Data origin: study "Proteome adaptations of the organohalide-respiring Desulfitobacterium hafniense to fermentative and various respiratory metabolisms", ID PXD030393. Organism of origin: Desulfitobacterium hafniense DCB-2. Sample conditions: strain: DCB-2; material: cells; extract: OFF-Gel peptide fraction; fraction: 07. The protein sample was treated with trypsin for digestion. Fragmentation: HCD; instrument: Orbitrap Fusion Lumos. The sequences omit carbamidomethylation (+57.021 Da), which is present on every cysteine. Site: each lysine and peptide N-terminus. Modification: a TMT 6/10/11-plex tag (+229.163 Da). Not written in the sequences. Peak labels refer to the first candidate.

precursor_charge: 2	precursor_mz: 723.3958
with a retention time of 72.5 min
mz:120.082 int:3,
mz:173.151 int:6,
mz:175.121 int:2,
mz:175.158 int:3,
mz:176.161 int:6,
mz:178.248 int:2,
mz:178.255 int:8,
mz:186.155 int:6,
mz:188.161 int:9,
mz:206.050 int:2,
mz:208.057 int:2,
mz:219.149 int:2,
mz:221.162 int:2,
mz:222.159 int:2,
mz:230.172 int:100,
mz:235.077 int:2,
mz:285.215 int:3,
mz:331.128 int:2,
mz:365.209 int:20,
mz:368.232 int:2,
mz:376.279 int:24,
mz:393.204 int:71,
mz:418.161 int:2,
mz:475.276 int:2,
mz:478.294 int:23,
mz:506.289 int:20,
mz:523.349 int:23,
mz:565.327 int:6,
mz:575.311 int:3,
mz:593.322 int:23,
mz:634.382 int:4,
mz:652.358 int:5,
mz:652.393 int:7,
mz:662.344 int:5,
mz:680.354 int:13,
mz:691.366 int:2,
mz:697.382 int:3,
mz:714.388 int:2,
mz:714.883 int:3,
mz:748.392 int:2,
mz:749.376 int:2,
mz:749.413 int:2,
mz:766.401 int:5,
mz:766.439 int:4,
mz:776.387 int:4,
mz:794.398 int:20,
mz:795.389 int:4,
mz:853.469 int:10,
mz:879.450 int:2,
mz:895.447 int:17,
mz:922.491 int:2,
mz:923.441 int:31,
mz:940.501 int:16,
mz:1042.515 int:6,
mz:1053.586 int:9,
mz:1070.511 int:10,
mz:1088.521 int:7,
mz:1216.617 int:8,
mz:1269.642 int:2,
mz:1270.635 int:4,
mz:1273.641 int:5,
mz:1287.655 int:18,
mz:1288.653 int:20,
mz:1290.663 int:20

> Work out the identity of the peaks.
immonium F (120.082), intact tag (230.172), internal SNE (331.128), a1 (365.209), y1 (376.279), b1 (393.204), internal SSNE (418.161), a2 (478.294), b2 (506.289), y2 (523.349), a3 (565.327), b3-H2O (575.311), b3 (593.322), y3-H2O (634.382), a4 (652.358), y3 (652.393), b4-H2O (662.344), b4 (680.354), precursor-H2O²⁺ (714.388), precursor-NH3²⁺ (714.883), y4-NH3 (749.413), a5 (766.401), y4 (766.439), b5-H2O (776.387), b5 (794.398), y5 (853.469), a6 (895.447), y6-H2O (922.491), b6 (923.441), y6 (940.501), a7 (1042.515), y7 (1053.586), b7 (1070.511)

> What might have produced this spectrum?
M(diox)ISSNEFK
Conf.: 90%
Other contenders: nothing close

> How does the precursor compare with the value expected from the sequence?
Calc. m/z 723.3892, error +9.2 ppm.

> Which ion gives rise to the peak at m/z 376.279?
The peak at m/z 376.279 is y1: the last residue (K), charge 1+.

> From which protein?
Elongation factor P (efp, B8FQ76), residues 1 to 8.

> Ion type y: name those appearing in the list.
y1, y2, y3, y4, y5, y6 and y7.